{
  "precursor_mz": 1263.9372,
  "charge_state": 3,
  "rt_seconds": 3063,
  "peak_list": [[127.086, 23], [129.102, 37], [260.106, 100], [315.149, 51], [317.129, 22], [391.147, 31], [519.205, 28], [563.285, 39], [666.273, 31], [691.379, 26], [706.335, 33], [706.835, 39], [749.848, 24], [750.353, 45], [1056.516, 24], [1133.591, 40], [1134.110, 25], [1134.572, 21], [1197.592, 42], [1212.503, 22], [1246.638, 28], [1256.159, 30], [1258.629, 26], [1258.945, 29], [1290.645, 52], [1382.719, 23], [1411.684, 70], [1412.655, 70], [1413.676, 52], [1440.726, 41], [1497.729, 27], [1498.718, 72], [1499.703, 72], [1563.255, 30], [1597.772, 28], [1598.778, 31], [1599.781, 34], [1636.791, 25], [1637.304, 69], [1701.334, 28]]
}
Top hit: AMGMQFMDDAIWQKLQQGIVSPEEAYMKC(pam)IEK [40%]
Measured neutral mass: 3788.790 Da
Marked peaks: 129.102 y1-H2O+, 260.106 b3+, 317.129 GMQ internal, 391.147 b4+, 519.205 b5+, 563.285 y4+, 666.273 b6+, 691.379 y5+, 706.335 y11++, 706.835 y11++ isotope, 749.848 y12++, 1056.516 y8+, 1597.772 y13+, 1598.778 y13+ isotope, 1599.781 y13+ 2nd isotope

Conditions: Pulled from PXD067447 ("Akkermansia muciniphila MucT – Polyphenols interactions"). The biological material was derived from Akkermansia muciniphila ATCC BAA-835. Enzymatic digestion was performed using trypsin. Peptides were fragmented with HCD and the spectra were recorded on Orbitrap Exploris 480.